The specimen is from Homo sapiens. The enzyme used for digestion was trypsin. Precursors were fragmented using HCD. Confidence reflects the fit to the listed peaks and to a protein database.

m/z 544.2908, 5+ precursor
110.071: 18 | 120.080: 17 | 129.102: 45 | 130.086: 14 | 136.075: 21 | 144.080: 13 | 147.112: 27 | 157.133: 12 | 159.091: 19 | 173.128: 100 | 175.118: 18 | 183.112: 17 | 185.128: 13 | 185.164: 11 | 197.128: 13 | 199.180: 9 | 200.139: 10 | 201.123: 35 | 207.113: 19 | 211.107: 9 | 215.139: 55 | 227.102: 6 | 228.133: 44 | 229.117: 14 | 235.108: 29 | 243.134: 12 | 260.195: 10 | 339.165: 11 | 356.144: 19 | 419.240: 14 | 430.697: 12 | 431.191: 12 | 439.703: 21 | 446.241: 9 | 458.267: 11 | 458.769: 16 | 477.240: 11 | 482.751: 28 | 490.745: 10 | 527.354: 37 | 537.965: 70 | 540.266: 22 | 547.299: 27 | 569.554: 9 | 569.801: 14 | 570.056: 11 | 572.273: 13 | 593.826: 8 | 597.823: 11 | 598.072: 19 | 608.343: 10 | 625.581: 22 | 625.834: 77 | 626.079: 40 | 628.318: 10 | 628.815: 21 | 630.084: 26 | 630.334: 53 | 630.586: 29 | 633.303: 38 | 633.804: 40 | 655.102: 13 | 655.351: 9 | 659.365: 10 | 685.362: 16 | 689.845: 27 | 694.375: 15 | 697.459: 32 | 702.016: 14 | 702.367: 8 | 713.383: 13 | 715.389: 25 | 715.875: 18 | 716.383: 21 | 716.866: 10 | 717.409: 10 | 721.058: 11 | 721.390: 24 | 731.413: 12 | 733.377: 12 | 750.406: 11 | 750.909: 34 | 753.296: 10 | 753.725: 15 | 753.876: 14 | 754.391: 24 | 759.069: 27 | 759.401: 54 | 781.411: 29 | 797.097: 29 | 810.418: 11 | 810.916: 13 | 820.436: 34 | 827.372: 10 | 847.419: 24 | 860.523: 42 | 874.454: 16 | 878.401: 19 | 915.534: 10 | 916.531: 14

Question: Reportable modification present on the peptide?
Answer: No, nothing to report.

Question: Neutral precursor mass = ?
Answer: 2716.418 Da, the result of (m/z minus 1.00728) times 5.

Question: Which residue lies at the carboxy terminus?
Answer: Arginine (R)

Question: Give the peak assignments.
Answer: 175.118 y1, 482.751 y8^2, 540.266 y9^2, 633.303 y10^2, 689.845 y11^2, 753.876 y12^2, 810.418 y13^2, 721.058 y18^3, 759.069 y19^3, 201.123 b2, 183.112 b2-H2O, 173.128 a2, 120.080 F immonium, 159.091 W immonium, 633.804 y10^2 M+1, 721.390 y18^3 M+1, 759.401 y19^3 M+1, 810.916 y13^2 M+1

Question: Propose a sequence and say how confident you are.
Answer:
* TVEINGEKVKLQIWDTAGQERFR - 99%

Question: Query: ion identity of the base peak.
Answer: What appears at m/z 173.128 is a2, namely the first 2 residues (TV), charge 1+, minus CO.

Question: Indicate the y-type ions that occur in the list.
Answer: y1, y8, y9, y10, y11, y12, y13, y18 and y19.

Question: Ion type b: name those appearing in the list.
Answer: b2.

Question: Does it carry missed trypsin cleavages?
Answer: 3 found, after K8, K10 and R21.